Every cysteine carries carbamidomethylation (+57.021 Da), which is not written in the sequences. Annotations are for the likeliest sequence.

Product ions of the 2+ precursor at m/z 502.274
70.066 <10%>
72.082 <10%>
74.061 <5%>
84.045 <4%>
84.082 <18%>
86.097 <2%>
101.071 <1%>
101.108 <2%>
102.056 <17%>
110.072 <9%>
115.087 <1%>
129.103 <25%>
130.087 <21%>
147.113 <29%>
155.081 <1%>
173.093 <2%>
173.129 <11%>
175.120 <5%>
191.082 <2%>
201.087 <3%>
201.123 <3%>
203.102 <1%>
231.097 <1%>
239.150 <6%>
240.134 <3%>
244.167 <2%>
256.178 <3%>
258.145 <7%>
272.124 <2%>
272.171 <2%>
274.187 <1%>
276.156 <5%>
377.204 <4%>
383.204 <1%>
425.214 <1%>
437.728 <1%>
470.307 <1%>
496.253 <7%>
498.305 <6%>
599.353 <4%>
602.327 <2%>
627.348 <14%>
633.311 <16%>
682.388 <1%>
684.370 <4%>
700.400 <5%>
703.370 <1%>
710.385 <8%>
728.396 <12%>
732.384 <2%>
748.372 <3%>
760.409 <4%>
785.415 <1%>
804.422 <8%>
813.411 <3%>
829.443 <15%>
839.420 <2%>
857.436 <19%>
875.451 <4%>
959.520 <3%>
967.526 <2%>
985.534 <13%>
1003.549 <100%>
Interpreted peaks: 147.113 -> y1 +K; 276.156 -> y2 +E; 377.204 -> y3 +T; 748.372 -> y6 +IEE; 256.178 -> b2 +VR; 498.305 -> b4 +IE; 627.348 -> b5 +E; 728.396 -> b6 +T; 857.436 -> b7 +E; 129.103 -> y1-H2O; 130.087 -> y1-NH3; 258.145 -> y2-H2O; 239.150 -> b2-NH3; 710.385 -> b6-H2O; 839.420 -> b7-H2O; 470.307 -> a4; 599.353 -> a5; 700.400 -> a6; 829.443 -> a7; 1003.549 -> parent; 72.082 -> imm. V; 74.061 -> imm. T; 84.045 -> imm. E-H2O; 84.082 -> imm. K-NH3; 86.097 -> imm. L/I; 101.108 -> imm. K; 102.056 -> imm. E
Best candidate: VRIEETEK (99%)
Mods: none | Share of listed intensity explained: 72% | Bond coverage: 5 of 7 | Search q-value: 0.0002 | Precursor neutral mass: 1002.533 Da | Order not shown by the fragments: V1-R2, I3-E4

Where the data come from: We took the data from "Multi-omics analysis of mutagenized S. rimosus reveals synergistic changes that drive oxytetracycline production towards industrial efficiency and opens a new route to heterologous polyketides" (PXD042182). The sample analysed here came from Streptomyces rimosus subsp. rimosus. Conditions of this sample: material: cells. Enzyme: trypsin. Measured on Q Exactive HF. Charge deconvolution was applied to those fragments whose charge was readable.